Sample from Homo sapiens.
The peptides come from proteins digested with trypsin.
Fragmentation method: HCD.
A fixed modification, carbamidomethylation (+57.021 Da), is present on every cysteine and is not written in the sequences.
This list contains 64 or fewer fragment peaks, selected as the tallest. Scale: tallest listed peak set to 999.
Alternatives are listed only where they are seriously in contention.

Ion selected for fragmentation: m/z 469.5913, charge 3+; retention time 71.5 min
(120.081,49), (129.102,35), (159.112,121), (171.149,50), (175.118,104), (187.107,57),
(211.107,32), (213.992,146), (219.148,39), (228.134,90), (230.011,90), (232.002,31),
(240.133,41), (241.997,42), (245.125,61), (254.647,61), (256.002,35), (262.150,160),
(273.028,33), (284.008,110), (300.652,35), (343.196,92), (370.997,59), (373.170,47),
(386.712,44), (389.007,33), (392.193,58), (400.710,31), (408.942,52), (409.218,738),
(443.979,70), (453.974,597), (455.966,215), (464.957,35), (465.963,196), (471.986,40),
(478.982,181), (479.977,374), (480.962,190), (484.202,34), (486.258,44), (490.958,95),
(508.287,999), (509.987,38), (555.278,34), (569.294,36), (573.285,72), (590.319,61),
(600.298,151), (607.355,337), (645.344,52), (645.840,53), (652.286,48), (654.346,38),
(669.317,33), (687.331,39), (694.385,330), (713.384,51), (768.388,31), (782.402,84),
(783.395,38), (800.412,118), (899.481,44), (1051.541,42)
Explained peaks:
175.118,y1 +R
262.150,y2 +S
409.218,y3 +F
508.287,y4 +V
254.647,y4^2+
607.355,y5 +V
694.385,y6 +S
1051.541,y9 +EDI
590.319,y10^2+ +K
654.346,y11^2+ +Q
228.134,b2 +VQ
600.298,b5 +KED
300.652,b5^2+
713.384,b6 +I
800.412,b7 +S
400.710,b7^2+
899.481,b8 +V
245.125,y2-17
392.193,y3-17
645.344,y11-18^2+
645.840,y11-17^2+
211.107,b2-17
782.402,b7-18
159.112,internal-SV-28
187.107,internal-SV
373.170,internal-KED
486.258,internal-KEDI
120.081,F immonium
Putative peptide: VQKEDISVVFSR [confident]
Mods: none
Elemental formula: C62H103N17O20
Matched intensity: 55%
Bond coverage: 10 of 11
Source protein: Transcription factor RelB (RELB, Q01201)
Position in protein: 328-339
Species: Homo sapiens
Order not fixed by the main ion series: E4-D5